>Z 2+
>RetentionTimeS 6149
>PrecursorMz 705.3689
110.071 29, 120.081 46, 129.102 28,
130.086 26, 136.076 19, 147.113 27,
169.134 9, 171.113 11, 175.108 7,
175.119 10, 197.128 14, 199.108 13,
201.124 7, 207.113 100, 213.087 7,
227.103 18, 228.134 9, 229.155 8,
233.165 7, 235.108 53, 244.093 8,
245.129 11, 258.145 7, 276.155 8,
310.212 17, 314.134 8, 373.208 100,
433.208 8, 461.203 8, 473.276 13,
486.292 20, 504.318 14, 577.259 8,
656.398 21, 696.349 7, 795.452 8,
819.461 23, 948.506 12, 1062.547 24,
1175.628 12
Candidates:
- SFLNEYGLLPEK (very high)
Modifications: none | Calculated mass: 1408.7238 Da | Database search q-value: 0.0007 | Protein's organism: Bos taurus | Residues whose order the peaks leave open: S1-F2, G7-L8
Fragment annotation:
  373.208 y3
  207.113 a2
  235.108 b2
  120.081 Imm-F
  129.102 y1-H2O
  147.113 y1
  130.086 y1-NH3
  1062.547 y9
  819.461 y7
  656.398 y6
  486.292 y4
  136.076 Imm-Y
  227.103 int. PE
  199.108 int. PE-CO
  948.506 y8
  1175.628 y10
  171.113 int. GL
  228.134 int. LN
  276.155 y2
  244.093 int. NE
  258.145 y2-H2O

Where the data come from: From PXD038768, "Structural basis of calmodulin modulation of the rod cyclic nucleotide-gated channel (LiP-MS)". The sample was taken from Bos taurus. Experimental condition: material: rod outer segment membranes. The digest was prepared with trypsin. Fragment spectra were generated by HCD and measured on Orbitrap Exploris 480.